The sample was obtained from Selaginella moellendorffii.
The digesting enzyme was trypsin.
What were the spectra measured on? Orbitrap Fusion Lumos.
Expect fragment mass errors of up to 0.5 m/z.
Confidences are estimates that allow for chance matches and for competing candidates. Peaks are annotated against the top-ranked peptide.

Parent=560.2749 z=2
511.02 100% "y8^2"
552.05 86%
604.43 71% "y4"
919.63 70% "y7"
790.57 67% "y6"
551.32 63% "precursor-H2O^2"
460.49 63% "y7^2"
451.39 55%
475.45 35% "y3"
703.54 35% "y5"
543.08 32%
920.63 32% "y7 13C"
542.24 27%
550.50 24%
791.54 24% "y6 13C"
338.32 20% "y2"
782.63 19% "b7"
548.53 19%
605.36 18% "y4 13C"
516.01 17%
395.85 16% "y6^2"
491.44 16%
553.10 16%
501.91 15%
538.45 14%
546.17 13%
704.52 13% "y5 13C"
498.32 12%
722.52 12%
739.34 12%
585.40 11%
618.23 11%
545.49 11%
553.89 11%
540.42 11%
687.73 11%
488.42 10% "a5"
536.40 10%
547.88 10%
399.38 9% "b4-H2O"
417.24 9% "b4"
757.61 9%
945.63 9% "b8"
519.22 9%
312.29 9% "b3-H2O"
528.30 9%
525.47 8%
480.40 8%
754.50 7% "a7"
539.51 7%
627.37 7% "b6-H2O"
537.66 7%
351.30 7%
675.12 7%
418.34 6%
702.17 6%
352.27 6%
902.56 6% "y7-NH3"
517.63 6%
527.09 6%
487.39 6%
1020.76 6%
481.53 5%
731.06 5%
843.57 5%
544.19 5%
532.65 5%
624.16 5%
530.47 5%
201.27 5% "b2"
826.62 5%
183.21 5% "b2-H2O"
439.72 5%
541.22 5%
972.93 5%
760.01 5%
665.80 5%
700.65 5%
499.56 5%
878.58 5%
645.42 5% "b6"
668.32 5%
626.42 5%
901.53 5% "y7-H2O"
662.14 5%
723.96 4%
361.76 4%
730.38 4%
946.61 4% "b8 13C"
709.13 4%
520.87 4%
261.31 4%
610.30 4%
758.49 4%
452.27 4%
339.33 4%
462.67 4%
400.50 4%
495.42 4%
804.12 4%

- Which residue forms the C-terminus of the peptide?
  Arginine, R.

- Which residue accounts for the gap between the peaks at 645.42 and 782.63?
  That is a gap of 137.21, so it matches histidine (H) (residue mass 137.06).

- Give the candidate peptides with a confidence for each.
  VTESVEHYR, almost certain

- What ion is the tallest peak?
  The peak at m/z 511.02 is assigned to y8^2, which represents the last 8 residues (TESVEHYR), charge 2+.

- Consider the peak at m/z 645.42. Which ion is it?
  You are looking at b6 at m/z 645.42, which corresponds to the first 6 residues (VTESVE), charge 1+.

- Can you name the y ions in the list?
  y2, y3, y4, y5, y6, y7 and y8.